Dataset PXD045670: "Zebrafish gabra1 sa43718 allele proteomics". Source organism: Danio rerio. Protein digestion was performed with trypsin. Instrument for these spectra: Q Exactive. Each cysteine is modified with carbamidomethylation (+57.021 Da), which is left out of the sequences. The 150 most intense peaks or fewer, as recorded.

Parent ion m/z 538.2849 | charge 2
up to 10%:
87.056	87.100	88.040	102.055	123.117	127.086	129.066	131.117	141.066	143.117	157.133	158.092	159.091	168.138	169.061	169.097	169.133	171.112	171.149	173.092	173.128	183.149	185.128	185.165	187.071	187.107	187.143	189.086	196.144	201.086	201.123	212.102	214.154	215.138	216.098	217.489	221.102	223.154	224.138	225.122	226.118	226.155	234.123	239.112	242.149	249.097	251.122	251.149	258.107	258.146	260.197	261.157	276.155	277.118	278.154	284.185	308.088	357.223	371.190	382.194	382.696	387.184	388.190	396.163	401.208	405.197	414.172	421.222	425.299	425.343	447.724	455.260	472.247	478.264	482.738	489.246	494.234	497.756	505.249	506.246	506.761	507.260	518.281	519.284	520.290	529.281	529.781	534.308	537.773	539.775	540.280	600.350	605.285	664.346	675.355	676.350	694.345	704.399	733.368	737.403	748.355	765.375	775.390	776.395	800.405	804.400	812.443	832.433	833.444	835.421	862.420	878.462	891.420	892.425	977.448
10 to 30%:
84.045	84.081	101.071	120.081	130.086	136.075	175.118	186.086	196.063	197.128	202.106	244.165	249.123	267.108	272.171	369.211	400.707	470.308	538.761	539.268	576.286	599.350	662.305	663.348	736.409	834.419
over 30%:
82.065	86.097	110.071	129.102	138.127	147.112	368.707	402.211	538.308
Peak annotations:
imm. E-H2O: 84.045
imm. K-NH3: 84.081
imm. L/I: 86.097
imm. L/I M+1: 87.100
a(1): 101.071
imm. E: 102.055
y(1)-H2O: 129.102
y(1)-NH3: 130.086
y(1): 147.112
a(2): 214.154
b(2)-H2O: 224.138
b(2)-NH3: 225.122
b(2): 242.149
y(2)-H2O: 258.146
y(2): 276.155
y(3)-H2O: 387.184
y(3)-H2O M+1: 388.190
y(3): 405.197
y(4): 518.281
y(4) M+1: 519.284
prec-H2O 2+: 529.281
prec-H2O 2+ M+1: 529.781
b(5)-H2O: 540.280
y(6): 733.368
b(7): 800.405
y(7): 834.419
y(7) M+1: 835.421
Best candidate: QLTSQIEEK
Estimated confidence: 99%
Modified residues: none
Elemental formula: C45H78N12O18
Theoretical neutral mass: 1074.5557 Da
Error: -0.4 ppm
Explained intensity: 24%
Taxon: Danio rerio
Order not fixed by the main ion series: Q1-L2, S4-Q5